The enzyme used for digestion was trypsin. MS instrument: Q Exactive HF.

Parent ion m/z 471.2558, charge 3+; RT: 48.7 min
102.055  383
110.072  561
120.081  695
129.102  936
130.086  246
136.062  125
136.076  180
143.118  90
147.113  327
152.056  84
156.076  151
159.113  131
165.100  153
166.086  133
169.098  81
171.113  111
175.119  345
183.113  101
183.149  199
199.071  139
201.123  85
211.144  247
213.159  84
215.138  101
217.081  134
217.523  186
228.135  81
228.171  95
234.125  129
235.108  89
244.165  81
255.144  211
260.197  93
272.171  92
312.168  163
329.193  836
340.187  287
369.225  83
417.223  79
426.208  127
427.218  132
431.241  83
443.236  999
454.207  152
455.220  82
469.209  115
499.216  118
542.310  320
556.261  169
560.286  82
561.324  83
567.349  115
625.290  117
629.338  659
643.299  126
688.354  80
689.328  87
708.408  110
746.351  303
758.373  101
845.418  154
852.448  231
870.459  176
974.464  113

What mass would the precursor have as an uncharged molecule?
1410.746 Da = 3 × (m/z − 1.00728).

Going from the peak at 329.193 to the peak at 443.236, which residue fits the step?
The peaks are 114.043 apart, matching asparagine (N) with residue mass 114.043.

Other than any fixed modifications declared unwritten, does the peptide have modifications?
The answer is no.

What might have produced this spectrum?
KVPLESESVNPGR
Chance of being right: 99%

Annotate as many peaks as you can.
y1 = 175.119, y3 = 329.193, y3^2+ = 165.100, y4 = 443.236, y5 = 542.310, y6 = 629.338, y7 = 758.373, y8 = 845.418, y9 = 974.464, b2 = 228.171, b5 = 567.349, b8 = 870.459, y3-NH3 = 312.168, y4-NH3 = 426.208, b2-NH3 = 211.144, b8-H2O = 852.448, b8-NH3^2+ = 427.218, PLE internal = 340.187, PLESE internal = 556.261, PLESES internal = 643.299, immonium E = 102.055

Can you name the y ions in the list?
y1, y3, y4, y5, y6, y7, y8 and y9.

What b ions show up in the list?
b2, b5 and b8.